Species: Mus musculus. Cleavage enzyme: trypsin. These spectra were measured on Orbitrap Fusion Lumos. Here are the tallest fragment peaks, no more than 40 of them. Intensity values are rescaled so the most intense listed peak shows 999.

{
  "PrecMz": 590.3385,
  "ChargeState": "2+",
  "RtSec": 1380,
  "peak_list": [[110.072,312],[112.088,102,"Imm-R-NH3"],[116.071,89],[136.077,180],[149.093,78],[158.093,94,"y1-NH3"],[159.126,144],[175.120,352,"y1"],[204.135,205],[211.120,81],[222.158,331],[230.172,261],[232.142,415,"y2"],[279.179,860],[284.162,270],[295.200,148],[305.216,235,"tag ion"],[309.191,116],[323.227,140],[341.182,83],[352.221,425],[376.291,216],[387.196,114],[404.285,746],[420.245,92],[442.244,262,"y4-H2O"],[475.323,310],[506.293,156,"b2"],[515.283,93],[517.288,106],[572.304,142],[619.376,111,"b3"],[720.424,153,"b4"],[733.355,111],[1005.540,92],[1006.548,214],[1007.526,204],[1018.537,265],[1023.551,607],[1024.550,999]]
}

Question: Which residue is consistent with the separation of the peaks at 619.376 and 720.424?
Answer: Measured gap 101.048 versus residue mass 101.048: a match to threonine (T).

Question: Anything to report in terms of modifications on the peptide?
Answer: Yes (a TMTpro tag on the N-terminus).

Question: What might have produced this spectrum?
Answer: (+304.21)-SNITVEGR
Confidence: very strong

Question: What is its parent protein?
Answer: DENN domain-containing protein 1A (Dennd1a, Q8K382), residues 510 to 517; it is shared, with other genes numbering 1.

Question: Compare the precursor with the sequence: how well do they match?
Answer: The theoretical m/z is 590.3363, which gives an error of +3.8 ppm.

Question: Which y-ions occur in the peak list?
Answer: y1 and y2.

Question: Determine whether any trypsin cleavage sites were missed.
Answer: No, none.